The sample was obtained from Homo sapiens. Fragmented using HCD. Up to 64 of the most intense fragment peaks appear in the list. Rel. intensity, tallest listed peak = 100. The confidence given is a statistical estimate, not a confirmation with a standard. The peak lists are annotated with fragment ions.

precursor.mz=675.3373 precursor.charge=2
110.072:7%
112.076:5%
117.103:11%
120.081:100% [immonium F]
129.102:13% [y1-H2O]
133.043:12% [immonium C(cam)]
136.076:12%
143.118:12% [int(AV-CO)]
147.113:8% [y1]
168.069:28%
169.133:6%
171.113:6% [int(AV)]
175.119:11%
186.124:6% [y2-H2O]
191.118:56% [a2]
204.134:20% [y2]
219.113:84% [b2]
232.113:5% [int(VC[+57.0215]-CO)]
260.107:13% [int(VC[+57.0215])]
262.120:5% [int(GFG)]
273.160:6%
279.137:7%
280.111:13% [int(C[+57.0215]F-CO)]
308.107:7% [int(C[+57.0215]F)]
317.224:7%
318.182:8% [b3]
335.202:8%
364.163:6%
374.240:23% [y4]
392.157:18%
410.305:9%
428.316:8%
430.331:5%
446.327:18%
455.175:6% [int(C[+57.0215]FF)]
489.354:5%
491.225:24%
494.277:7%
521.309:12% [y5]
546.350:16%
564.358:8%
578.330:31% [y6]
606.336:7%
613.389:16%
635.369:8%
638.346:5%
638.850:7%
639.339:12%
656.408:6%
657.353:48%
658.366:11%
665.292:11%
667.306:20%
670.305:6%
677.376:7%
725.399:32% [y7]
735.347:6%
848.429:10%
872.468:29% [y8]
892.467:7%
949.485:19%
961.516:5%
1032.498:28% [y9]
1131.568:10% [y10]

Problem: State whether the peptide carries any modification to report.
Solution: Yes, namely carbamidomethylation on C4.

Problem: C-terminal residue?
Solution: Residue: lysine (K).

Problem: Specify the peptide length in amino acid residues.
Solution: The peptide has 12 residues.

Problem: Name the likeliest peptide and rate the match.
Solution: FAVC[+57.0215]FFGFGLGK
How sure: secure, 99%

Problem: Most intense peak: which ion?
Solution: m/z: 120.081 | Ion: immonium F | Description: the immonium ion of phenylalanine

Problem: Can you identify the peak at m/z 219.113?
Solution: m/z 219.113 corresponds to b2, i.e. the first 2 residues (FA), charge 1+.